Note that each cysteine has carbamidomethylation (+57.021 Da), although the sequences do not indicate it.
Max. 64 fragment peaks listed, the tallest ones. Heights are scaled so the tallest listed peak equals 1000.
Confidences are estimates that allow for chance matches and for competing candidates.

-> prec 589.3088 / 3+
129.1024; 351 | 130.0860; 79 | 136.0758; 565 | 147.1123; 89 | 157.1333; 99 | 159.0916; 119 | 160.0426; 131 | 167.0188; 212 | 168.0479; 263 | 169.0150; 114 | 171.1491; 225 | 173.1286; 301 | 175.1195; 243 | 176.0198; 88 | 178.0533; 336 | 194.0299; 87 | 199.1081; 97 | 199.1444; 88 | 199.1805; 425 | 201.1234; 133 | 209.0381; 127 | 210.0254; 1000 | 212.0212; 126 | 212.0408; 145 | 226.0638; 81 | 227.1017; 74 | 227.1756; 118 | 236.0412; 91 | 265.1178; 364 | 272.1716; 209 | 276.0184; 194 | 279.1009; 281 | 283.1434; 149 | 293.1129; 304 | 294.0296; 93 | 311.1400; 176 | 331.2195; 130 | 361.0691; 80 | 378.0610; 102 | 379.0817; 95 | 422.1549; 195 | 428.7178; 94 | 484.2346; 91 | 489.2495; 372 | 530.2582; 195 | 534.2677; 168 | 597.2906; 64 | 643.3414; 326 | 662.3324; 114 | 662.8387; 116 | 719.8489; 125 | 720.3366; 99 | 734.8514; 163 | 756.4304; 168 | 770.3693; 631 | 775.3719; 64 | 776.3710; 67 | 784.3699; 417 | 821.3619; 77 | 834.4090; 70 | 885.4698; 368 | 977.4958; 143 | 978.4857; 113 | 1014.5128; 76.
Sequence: LIACIQPNPPSEDRR
Match confidence: probable
PTMs: only the fixed ones
Calculated monoisotopic mass: 1764.8941 Da
Error: +5.9 ppm
Explained intensity: 17%
Backbone bonds with an ion: 7 of 14
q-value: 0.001
Order taken from the database: C4-Q6, P7-N8, S11-D13
Ion assignments: 770.37 y13²⁺, 199.18 a2, 175.12 y1, 534.27 y9²⁺, 734.85 y12²⁺, 331.22 y2, 227.18 b2, 662.33 y5, 428.72 y7²⁺

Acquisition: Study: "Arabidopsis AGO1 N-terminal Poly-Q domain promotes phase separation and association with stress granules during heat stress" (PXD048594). The sample analysed here came from Arabidopsis thaliana. Conditions of this sample: material: seedlings, GFP immunoprecipitate. Peptides were produced with trypsin as the protease. Spectra were acquired on Q Exactive Plus.